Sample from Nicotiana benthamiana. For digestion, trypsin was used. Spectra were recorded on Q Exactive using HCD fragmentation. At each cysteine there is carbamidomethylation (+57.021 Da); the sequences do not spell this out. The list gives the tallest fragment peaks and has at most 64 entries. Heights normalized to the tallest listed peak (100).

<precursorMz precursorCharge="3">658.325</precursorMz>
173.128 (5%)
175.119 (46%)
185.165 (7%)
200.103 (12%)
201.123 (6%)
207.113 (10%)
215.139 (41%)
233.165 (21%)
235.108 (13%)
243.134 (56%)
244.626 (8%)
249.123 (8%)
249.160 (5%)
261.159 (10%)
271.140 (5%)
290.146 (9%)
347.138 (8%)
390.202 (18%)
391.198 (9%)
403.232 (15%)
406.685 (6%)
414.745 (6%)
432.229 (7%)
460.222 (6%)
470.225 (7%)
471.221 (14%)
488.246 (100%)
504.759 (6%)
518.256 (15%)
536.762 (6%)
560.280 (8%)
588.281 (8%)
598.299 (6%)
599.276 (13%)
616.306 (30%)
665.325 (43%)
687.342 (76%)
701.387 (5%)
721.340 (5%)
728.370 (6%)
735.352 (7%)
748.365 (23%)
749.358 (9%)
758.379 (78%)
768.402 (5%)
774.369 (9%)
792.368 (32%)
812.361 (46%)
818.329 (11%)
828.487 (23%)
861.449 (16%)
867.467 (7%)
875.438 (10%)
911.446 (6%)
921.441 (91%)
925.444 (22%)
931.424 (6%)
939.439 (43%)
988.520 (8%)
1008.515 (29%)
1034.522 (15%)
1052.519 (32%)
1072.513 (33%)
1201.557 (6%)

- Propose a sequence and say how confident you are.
  AGAM[+15.9949]IGAFGFLYAAQPTDR (almost certain, 99%)

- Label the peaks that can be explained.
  {"175.119": "y1", "200.103": "b3", "207.113": "internal-YA-CO", "233.165": "internal-FL-CO", "235.108": "internal-YA", "244.626": "y4++", "261.159": "internal-FL", "271.140": "internal-AAQ", "290.146": "y2", "347.138": "b4", "432.229": "a5", "460.222": "b5", "471.221": "y4-NH3", "488.246": "y4", "588.281": "b7", "598.299": "y5-H2O", "599.276": "y5-NH3", "616.306": "y5", "687.342": "y6", "728.370": "b9-CH4SO", "735.352": "b8", "748.365": "y14-H2O++", "758.379": "y7", "792.368": "b9", "875.438": "b10-CH4SO", "911.446": "a10", "921.441": "y8", "939.439": "b10", "988.520": "b11-CH4SO", "1034.522": "y9", "1052.519": "b11"}

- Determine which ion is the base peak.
  The signal at m/z 488.246 corresponds to y4, namely the last 4 residues (PTDR), charge 1+.